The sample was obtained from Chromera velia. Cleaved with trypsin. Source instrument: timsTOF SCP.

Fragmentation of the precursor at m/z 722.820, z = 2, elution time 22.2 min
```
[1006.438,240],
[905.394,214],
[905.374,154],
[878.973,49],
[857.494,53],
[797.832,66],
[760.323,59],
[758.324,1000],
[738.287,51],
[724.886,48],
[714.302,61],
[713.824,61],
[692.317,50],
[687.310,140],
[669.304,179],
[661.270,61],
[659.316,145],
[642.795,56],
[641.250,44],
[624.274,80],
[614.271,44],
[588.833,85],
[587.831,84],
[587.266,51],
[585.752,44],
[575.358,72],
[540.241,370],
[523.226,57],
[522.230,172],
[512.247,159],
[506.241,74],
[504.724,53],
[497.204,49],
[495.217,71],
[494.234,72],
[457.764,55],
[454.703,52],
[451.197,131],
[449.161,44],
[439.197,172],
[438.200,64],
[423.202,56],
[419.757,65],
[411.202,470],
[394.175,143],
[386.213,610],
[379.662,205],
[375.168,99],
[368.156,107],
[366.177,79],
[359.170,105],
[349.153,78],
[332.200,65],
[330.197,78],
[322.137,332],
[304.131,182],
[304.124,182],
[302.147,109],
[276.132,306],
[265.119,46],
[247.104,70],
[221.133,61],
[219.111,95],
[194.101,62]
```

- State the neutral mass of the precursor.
  It is 1443.625 Da, since (m/z − 1.00728) × 2 gives that value.

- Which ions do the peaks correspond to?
  y4 386.21, y6 661.27, y7 758.32, y7(2+) 379.66, y8 905.39, y9 1006.44, b2 219.11, b3 276.13, b4 439.20, b5 540.24, b6 687.31, y6-H2O(2+) 322.14, y9-NH3(2+) 495.22, b5-H2O 522.23, b6-H2O 669.30, a4 411.20, a5 512.25, a6 659.32, parent-H2O(2+) 713.82, parent-NH3(2+) 714.30, int YT 265.12, int FGY 368.16

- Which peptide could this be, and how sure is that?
  AFGYTFPC[+57.0215]DGPGR
ID confidence: very high

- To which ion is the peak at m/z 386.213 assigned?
  m/z 386.213 corresponds to y4, i.e. the last 4 residues (GPGR), charge 1+.

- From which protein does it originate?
  photosystem I (psaB, D9IXI4), residues 960 to 972.

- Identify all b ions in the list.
  b2, b3, b4, b5 and b6.

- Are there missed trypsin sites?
  Count: 0.